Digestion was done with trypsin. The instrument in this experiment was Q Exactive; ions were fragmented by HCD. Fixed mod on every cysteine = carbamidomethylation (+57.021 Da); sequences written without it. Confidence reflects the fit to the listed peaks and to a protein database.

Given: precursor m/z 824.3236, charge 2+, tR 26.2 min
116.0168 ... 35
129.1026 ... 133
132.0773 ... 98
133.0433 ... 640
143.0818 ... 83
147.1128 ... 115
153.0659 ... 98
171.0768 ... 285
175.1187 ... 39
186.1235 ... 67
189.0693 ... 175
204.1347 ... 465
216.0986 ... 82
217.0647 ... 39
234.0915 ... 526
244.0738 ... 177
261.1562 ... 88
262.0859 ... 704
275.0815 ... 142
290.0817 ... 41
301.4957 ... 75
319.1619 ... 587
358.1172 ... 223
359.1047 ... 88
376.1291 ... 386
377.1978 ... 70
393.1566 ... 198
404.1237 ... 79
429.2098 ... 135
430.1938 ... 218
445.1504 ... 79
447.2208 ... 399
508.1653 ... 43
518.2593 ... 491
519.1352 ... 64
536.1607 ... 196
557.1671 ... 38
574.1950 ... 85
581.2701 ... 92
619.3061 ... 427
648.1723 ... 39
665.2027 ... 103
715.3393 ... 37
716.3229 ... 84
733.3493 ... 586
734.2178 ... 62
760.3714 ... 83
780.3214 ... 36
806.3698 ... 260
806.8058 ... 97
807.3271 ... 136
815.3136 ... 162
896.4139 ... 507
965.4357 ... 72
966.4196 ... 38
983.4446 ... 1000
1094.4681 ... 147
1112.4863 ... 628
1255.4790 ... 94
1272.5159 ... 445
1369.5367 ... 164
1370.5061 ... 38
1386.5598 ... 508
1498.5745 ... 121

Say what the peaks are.
147.1128 -> y1 +K; 204.1347 -> y2 +G; 319.1619 -> y3 +D; 447.2208 -> y4 +Q; 518.2593 -> y5 +A; 619.3061 -> y6 +T; 733.3493 -> y7 +N; 896.4139 -> y8 +Y; 983.4446 -> y9 +S; 1112.4863 -> y10 +E; 1272.5159 -> y11 +C; 1386.5598 -> y12 +N; 262.0859 -> b2 +CT; 376.1291 -> b3 +N; 536.1607 -> b4 +C; 665.2027 -> b5 +E; 129.1026 -> y1-H2O; 186.1235 -> y2-H2O; 429.2098 -> y4-H2O; 430.1938 -> y4-NH3; 715.3393 -> y7-H2O; 716.3229 -> y7-NH3; 965.4357 -> y9-H2O; 966.4196 -> y9-NH3; 1094.4681 -> y10-H2O; 1369.5367 -> y12-NH3; 244.0738 -> b2-H2O; 358.1172 -> b3-H2O; 359.1047 -> b3-NH3; 519.1352 -> b4-NH3; 648.1723 -> b5-NH3; 734.2178 -> b6-H2O; 133.0433 -> a1; 234.0915 -> a2; 508.1653 -> a4; 815.3136 -> p-H2O 2+; 216.0986 -> internal-TN; 275.0815 -> internal-NC; 290.0817 -> internal-CE; 404.1237 -> internal-NCE

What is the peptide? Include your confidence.
CTNCESYNTAQDGK, 99%

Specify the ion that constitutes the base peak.
m/z 983.4446 is y9: the last 9 residues (SYNTAQDGK), charge 1+.

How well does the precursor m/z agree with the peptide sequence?
The error is +1.6 ppm relative to the theoretical m/z of 824.3223.

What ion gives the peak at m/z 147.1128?
That's y1 at m/z 147.1128, in other words the last residue (K), charge 1+.